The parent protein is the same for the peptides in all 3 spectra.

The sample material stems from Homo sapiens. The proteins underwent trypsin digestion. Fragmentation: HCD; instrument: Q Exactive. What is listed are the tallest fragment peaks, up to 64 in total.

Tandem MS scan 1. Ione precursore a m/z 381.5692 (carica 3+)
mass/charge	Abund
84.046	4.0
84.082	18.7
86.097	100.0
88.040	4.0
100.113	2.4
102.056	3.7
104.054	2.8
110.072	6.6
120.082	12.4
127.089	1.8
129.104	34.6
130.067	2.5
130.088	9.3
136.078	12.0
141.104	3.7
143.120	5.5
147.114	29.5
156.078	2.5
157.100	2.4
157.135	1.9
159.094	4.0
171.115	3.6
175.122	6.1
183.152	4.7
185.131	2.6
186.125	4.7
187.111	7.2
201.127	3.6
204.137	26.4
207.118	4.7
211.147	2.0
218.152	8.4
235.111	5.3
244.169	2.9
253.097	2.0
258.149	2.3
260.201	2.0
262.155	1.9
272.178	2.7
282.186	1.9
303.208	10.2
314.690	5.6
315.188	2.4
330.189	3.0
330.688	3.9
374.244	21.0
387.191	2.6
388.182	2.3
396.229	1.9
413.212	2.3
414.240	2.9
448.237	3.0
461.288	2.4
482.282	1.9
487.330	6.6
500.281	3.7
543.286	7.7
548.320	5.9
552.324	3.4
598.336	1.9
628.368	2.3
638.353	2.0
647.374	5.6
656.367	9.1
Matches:
* GVKEELLAVGK	0.99
Assigned peaks:
86.097 immonium L/I
129.104 a2
147.114 y1
204.137 y2
374.244 y4
84.082 immonium K-NH3
303.208 y3
130.088 y1-NH3
656.367 b6
543.286 b5
187.111 y2-NH3
487.330 y5
143.120 AV-CO internal
186.125 y2-H2O
84.046 immonium E-H2O
102.056 immonium E
500.281 KEEL internal
171.115 AV internal
414.240 b4
244.169 y5++
185.131 LA internal
387.191 KEE internal
157.100 b2
258.149 KE internal
638.353 b6-H2O
157.135 LA-CO internal
396.229 b4-H2O

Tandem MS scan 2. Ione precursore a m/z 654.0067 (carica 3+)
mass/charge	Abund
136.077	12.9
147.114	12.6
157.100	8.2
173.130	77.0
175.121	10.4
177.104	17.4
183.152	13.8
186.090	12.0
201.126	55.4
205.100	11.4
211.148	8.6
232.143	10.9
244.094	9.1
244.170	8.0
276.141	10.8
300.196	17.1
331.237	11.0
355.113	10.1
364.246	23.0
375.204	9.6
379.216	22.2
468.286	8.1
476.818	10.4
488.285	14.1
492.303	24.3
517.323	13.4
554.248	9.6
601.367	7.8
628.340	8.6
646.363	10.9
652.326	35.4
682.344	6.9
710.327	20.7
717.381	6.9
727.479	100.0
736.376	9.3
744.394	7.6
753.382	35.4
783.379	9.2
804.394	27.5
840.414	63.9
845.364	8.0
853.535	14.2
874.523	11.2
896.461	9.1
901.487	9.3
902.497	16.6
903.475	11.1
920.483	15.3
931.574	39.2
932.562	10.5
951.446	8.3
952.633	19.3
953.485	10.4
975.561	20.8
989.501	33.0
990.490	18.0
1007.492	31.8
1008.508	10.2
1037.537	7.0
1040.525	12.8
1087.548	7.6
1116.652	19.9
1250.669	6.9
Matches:
* GVDGPHFPLSLSTC(+57.02)LFGR	0.99
Assigned peaks:
840.414 y7
652.326 y5
753.382 y6
989.501 b10-H2O
1007.492 b10
492.303 y4
379.216 y3
710.327 b7
920.483 b9
1040.525 y9
232.143 y2
175.121 y1
953.485 y8
157.100 b2
1250.669 y11

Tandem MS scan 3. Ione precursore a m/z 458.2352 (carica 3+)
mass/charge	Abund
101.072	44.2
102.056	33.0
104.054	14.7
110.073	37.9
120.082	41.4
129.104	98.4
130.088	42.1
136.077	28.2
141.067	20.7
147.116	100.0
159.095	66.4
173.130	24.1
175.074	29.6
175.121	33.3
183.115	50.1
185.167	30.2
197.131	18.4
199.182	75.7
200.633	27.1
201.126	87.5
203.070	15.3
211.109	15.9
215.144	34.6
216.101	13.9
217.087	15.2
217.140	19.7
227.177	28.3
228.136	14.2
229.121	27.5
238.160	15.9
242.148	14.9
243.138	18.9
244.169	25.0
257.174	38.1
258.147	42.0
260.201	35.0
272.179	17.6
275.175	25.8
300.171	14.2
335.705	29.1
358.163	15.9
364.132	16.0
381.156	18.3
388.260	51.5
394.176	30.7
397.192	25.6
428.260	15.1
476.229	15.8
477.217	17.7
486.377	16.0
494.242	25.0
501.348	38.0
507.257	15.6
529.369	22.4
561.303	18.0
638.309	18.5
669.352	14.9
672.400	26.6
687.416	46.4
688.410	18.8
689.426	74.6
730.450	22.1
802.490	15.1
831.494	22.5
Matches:
* QHDILQMIC(+57.02)SK	0.99
Assigned peaks:
147.116 y1
129.104 y1-H2O
101.072 a1
130.088 y1-NH3
110.073 immonium H
394.176 y3
494.242 b4
638.309 y5
381.156 b3
477.217 b4-NH3
364.132 b3-NH3
476.229 b4-H2O
507.257 y4
104.054 immonium M

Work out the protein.
Proliferation marker protein Ki-67 (MKI67, P46013).